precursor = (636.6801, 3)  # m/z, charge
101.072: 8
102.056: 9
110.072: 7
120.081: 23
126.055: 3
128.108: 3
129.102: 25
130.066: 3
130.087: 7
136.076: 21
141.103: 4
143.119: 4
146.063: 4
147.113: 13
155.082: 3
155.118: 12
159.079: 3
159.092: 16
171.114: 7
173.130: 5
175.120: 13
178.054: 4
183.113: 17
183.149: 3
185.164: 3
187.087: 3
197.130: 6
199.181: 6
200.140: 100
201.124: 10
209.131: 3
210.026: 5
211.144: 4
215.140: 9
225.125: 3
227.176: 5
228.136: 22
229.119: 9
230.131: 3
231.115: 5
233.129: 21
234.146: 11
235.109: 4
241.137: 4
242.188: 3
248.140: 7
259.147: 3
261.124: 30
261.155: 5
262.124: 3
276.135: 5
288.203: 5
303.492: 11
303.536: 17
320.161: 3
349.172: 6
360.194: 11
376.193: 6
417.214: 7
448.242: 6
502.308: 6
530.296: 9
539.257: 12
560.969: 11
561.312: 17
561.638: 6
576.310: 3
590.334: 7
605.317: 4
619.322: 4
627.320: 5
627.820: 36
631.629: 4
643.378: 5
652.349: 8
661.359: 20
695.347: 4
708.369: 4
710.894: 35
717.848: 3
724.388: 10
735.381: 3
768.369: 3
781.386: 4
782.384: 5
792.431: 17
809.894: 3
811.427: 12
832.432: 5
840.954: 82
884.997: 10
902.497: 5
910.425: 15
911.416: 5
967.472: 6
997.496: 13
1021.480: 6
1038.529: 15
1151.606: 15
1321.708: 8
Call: NLPYVGILKEEIYSNR
ID confidence: 99%
PTMs: none | Molecular formula: C87H138N22O26 | Monoisotopic mass: 1907.0153 Da | Precursor mass error: +1.7 ppm | Backbone bonds with an ion: 12 of 15 | Protein match: Hypoxanthine phosphoribosyltransferase (hpt, A0ABT6TS70)
Ions assigned:
175.120,y1
376.193,y3
539.257,y4
652.349,y5
781.386,y6
910.425,y7
1038.529,y8
1151.606,y9
576.310,y9^2
1321.708,y11
661.359,y11^2
710.894,y12^2
792.431,y13^2
840.954,y14^2
560.969,y14^3
228.136,b2
261.124,y4-18^2
1021.480,y8-17
832.432,y14-17^2
627.320,b6-17
200.140,a2
143.119,int GI-28
171.114,int GI
183.149,int LP-28
199.181,int IL-28
211.144,int LP
227.176,int IL
242.188,int LK
320.161,int YVG
360.194,int PYV
417.214,int PYVG
530.296,int PYVGI
102.056,imm. E
136.076,imm. Y

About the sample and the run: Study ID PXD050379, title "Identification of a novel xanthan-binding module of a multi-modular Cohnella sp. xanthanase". Taxon: Cohnella sp. Recorded for this sample: strain: 56 VKM B-36720; genome: JAZDQE000000000; material: culture supernatant (secretome); extract: in-gel tryptic digest. Enzyme used for proteolysis: trypsin. Acquisition details: instrument Q Exactive HF, fragmentation HCD.